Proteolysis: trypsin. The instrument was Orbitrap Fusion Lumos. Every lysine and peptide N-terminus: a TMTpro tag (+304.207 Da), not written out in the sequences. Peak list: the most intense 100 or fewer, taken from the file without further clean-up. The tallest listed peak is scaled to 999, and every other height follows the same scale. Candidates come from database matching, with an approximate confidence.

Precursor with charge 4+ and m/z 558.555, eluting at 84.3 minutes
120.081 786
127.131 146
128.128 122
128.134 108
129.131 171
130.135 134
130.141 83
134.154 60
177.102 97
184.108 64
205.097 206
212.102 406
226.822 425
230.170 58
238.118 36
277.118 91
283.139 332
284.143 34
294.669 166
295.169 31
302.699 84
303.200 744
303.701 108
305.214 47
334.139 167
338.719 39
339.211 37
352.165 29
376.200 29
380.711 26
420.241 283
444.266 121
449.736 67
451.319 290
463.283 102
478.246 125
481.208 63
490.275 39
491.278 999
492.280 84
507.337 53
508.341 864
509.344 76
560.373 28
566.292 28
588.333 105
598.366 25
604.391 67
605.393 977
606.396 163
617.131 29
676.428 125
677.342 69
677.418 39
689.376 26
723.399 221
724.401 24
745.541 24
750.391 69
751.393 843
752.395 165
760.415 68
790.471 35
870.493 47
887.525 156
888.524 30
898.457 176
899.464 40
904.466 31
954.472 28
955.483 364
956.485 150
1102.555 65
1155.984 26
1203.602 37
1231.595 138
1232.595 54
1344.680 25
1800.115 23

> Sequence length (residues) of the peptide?
A total of 15 residues.

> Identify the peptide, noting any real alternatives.
DAPYFGFEIPNAPGK
Confidence: very high, 99%

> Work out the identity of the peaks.
imm(F) at 120.081; reporter at 127.131; reporter at 128.128; reporter at 128.134; reporter at 129.131; reporter at 130.135; reporter at 130.141; reporter at 134.154; int FG-CO at 177.102; int PN-CO at 184.108; int FG at 205.097; int PN at 212.102; int FE at 277.118; int PNA at 283.139; int PNA isotope at 284.143; y3++ at 303.200; y3++ isotope at 303.701; intact tag at 305.214; int GFE at 334.139; y4++ at 338.719; int FGF at 352.165; b1 at 420.241; y6++ at 444.266; y1 at 451.319; a2 at 463.283; int FGFE at 481.208; b2 at 491.278; b2 isotope at 492.280; y2 at 508.341; y2 isotope at 509.344; b3 at 588.333; y3 at 605.393; y3 isotope at 606.396; y4 at 676.428; a4 at 723.399; a4 isotope at 724.401; b4 at 751.393; b4 isotope at 752.395; y5 at 790.471; y6-NH3 at 870.493; y6 at 887.525; y6 isotope at 888.524; b5 at 898.457; b5 isotope at 899.464; b6 at 955.483; b6 isotope at 956.485; b7 at 1102.555; a8 at 1203.602; b8 at 1231.595; b8 isotope at 1232.595; b9 at 1344.680